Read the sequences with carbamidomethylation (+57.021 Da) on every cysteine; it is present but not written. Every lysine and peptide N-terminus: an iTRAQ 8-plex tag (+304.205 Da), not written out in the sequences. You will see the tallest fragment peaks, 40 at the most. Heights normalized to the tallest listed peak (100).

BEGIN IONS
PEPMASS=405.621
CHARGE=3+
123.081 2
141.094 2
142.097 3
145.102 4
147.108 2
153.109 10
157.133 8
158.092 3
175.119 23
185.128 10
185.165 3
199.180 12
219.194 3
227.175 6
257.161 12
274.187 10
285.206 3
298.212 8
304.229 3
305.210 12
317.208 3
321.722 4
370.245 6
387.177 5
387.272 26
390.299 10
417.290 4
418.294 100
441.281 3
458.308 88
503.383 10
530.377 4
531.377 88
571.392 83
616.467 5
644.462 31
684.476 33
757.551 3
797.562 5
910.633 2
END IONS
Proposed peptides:
  LLLLALVR 99%
Formula: C51[13C]7H107N14[15N]O12
Intensity explained: 91%
Cleavages seen: 7 of 7
Protein's organism: Phaeodactylum tricornutum
Observed mass: 1213.841 Da
Fragment matches:
int LA-CO	157.133
y(1)-NH3	158.092
y(1)	175.119
int LA	185.128
int LL-CO	199.180
int LL	227.175
y(2)-NH3	257.161
y(2)	274.187
int LLA	298.212
cleaved tag	305.210
y(3)-NH3	370.245
y(3)	387.272
a(1)	390.299
b(1)	418.294
y(4)-NH3	441.281
y(4)	458.308
a(2)	503.383
b(2)	531.377
y(5)	571.392
a(3)	616.467
b(3)	644.462
y(6)	684.476
b(4)	757.551
y(7)	797.562

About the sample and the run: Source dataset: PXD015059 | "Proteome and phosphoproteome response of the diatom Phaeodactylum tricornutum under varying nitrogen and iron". This sample is of Phaeodactylum tricornutum origin. The protease here was trypsin. Mass spectrometer used: LTQ Orbitrap Velos.